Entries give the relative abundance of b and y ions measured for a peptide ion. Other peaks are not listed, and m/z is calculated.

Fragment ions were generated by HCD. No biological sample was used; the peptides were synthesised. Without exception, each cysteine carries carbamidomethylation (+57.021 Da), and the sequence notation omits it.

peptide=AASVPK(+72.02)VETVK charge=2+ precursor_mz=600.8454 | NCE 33
143.081;11 <b(2)>
147.113;7 <y(1)>
230.114;20 <b(3)>
246.181;1 <y(2)>
329.182;1 <b(4)>
347.229;3 <y(3)>
426.235;1 <b(5)>
436.758;45 <y(7)++>
476.271;5 <y(4)>
486.292;2 <y(8)++>
565.327;1 <y(10)++>
575.340;7 <y(5)>
775.456;5 <y(6)>
872.509;100 <y(7)>
971.577;5 <y(8)>
1058.609;7 <y(9)>
1129.646;1 <y(10)>

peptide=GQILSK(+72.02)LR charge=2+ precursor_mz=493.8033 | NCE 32
175.119;13 <y(1)>
186.087;100 <b(2)>
288.203;7 <y(2)>
299.171;17 <b(3)>
344.721;2 <y(5)++>
401.263;1 <y(6)++>
412.255;1 <b(4)>
488.319;7 <y(3)>
499.287;1 <b(5)>
575.351;59 <y(4)>
688.435;80 <y(5)>
699.404;1 <b(6)>
801.519;57 <y(6)>
812.488;1 <b(7)>

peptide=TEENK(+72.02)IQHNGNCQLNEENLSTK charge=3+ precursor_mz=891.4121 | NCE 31
147.113;22 <y(1)>
231.098;90 <b(2)>
248.160;17 <y(2)>
335.193;46 <y(3)>
360.140;20 <b(3)>
448.277;15 <y(4)>
458.225;1 <b(7)++>
474.183;14 <b(4)>
562.320;22 <y(5)>
583.775;1 <b(9)++>
588.299;1 <y(10)++>
669.308;5 <b(11)++>
674.299;28 <b(5)>
691.362;34 <y(6)>
787.383;9 <b(6)>
810.868;2 <y(14)++>
820.405;38 <y(7)>
869.894;1 <b(14)++>
915.442;7 <b(7)>
926.916;3 <b(15)++>
934.448;100 <y(8)>
1047.532;50 <y(9)>
1052.501;4 <b(8)>
1055.958;1 <b(17)++>
1166.544;8 <b(9)>
1175.590;9 <y(10)>
1213.038;2 <b(20)++>
1223.565;7 <b(10)>
1335.621;4 <y(11)>
1337.608;8 <b(11)>
1506.685;4 <y(13)>

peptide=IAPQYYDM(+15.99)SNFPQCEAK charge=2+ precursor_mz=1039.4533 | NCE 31
147.113;85 <y(1)>
185.128;65 <b(2)>
218.150;100 <y(2)>
347.193;39 <y(3)>
410.240;26 <b(4)>
736.366;35 <b(6)>
1080.478;21 <y(9)>
1443.625;55 <b(12)>

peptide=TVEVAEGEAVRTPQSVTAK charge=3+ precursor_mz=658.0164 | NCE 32
147.113;27 <y(1)>
201.123;100 <b(2)>
218.150;14 <y(2)>
317.182;1 <y(6)++>
319.198;3 <y(3)>
330.166;31 <b(3)>
365.708;3 <y(7)++>
418.266;6 <y(4)>
429.234;7 <b(4)>
505.298;6 <y(5)>
571.296;15 <b(11)++>
672.367;24 <y(13)++>
730.409;7 <y(7)>
736.889;10 <y(14)++>
772.407;40 <y(15)++>
821.942;11 <y(16)++>
831.457;3 <y(8)>
877.950;15 <b(17)++>
886.463;65 <y(17)++>
913.468;2 <b(18)++>
987.558;1 <y(9)>
1086.627;2 <y(10)>
1157.664;1 <y(11)>
1286.706;1 <y(12)>
1343.728;1 <y(13)>

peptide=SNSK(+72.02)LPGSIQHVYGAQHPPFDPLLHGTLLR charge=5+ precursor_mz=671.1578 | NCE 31
175.119;40 <y(1)>
202.082;72 <b(2)>
288.203;11 <y(2)>
289.114;23 <b(3)>
348.711;46 <y(6)++>
401.287;3 <y(3)>
405.253;24 <y(7)++>
489.230;22 <b(4)>
492.617;43 <y(13)+++>
502.335;3 <y(4)>
510.322;100 <y(9)++>
514.263;2 <b(14)+++>
538.303;6 <y(14)+++>
559.356;42 <y(5)>
602.314;24 <b(5)>
611.315;2 <b(11)++>
623.676;3 <y(17)+++>
626.315;36 <b(17)+++>
678.030;5 <y(18)+++>
689.896;22 <y(12)++>
696.415;33 <y(6)>
699.367;3 <b(6)>
711.053;6 <y(19)+++>
738.422;81 <y(13)++>
740.039;1 <b(20)+++>
756.739;2 <y(20)+++>
770.891;1 <b(14)++>
778.382;3 <b(21)+++>
799.426;4 <y(21)+++>
806.410;1 <b(15)++>
806.952;1 <y(14)++>
809.499;16 <y(7)>
885.138;9 <y(24)+++>
906.499;4 <y(16)++>
917.489;36 <y(25)+++>
922.583;4 <y(8)>
935.010;7 <y(17)++>
955.184;5 <y(26)+++>
1016.542;32 <y(18)++>
1019.636;22 <y(9)>
1059.888;1 <b(29)+++>
1066.076;7 <y(19)++>
1109.556;1 <b(20)++>
1134.605;1 <y(20)++>
1198.635;1 <y(21)++>
1255.177;2 <y(22)++>
1281.731;3 <y(11)>
1378.784;2 <y(12)>
1475.837;4 <y(13)>

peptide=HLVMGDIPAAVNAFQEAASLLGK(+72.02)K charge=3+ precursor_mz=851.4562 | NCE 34
147.113;15 <y(1)>
241.133;2 <b(4)++>
251.150;29 <b(2)>
347.229;14 <y(2)>
350.219;14 <b(3)>
383.699;4 <b(7)++>
404.250;40 <y(3)>
432.226;22 <b(8)++>
467.744;18 <b(9)++>
481.259;5 <b(4)>
503.263;23 <b(10)++>
517.334;31 <y(4)>
538.281;3 <b(5)>
552.797;4 <b(11)++>
609.819;3 <b(12)++>
630.419;13 <y(5)>
645.337;28 <b(13)++>
653.308;34 <b(6)>
717.451;28 <y(6)>
766.392;100 <b(7)>
788.488;30 <y(7)>
847.422;5 <b(16)++>
859.525;33 <y(8)>
863.444;3 <b(8)>
934.482;23 <b(9)>
988.567;37 <y(9)>
1005.519;47 <b(10)>
1104.587;19 <b(11)>
1116.626;21 <y(10)>
1218.630;7 <b(12)>
1263.694;26 <y(11)>
1289.667;12 <b(13)>
1334.731;7 <y(12)>
1436.735;7 <b(14)>
1448.774;16 <y(13)>

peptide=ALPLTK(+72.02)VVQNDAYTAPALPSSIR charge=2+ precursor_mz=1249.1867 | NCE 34
175.119;18 <y(1)>
185.128;3 <b(2)>
282.181;16 <b(3)>
375.235;3 <y(3)>
395.265;3 <b(4)>
496.313;4 <b(5)>
559.320;97 <y(5)>
672.404;10 <y(6)>
696.429;5 <b(6)>
743.441;5 <y(7)>
795.497;11 <b(7)>
840.494;100 <y(8)>
894.566;5 <b(8)>
911.531;26 <y(9)>
1012.579;30 <y(10)>
1175.642;22 <y(11)>
1246.679;34 <y(12)>
1361.706;16 <y(13)>
1475.749;25 <y(14)>
1603.807;30 <y(15)>
1702.876;28 <y(16)>
1801.944;14 <y(17)>